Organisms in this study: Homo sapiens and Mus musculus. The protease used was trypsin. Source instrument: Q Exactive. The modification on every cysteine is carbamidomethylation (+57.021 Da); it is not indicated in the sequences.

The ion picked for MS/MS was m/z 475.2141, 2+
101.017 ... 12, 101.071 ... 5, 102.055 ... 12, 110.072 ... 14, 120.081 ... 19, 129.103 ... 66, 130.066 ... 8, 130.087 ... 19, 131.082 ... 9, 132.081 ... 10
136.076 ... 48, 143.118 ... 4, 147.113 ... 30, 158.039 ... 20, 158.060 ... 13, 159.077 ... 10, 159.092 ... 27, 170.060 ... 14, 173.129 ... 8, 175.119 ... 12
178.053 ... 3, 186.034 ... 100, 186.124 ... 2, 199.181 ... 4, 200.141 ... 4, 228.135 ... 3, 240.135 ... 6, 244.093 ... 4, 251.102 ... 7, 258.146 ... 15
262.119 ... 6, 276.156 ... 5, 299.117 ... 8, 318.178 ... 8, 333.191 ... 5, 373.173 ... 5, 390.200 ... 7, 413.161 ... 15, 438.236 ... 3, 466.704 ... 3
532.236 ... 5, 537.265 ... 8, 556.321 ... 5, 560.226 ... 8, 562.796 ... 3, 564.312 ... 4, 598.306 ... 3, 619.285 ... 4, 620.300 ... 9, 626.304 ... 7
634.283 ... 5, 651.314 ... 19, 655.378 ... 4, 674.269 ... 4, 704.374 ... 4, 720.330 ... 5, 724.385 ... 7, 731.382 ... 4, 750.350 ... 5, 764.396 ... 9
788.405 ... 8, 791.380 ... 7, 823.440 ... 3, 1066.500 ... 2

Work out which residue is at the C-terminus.
K, lysine.

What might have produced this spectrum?
QHM(+15.99)FNEK, probability 0.98

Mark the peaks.
y1 (147.113), y2 (276.156), y3 (390.200), y4 (537.265), b3 (413.161), b4 (560.226), b5 (674.269), y1-H2O (129.103), y1-NH3 (130.087), y2-H2O (258.146), y3-NH3 (373.173), y5-CH4SO (620.300), a1 (101.071), a4 (532.236), prec-NH3++ (466.704), E immonium (102.055), H immonium (110.072), F immonium (120.081)

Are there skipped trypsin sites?
No.

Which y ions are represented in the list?
y1, y2, y3 and y4.

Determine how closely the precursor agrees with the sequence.
Theoretical m/z = 475.2135, thus error = +1.4 ppm.

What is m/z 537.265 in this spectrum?
You are looking at y4 at m/z 537.265, which corresponds to the last 4 residues (FNEK), charge 1+.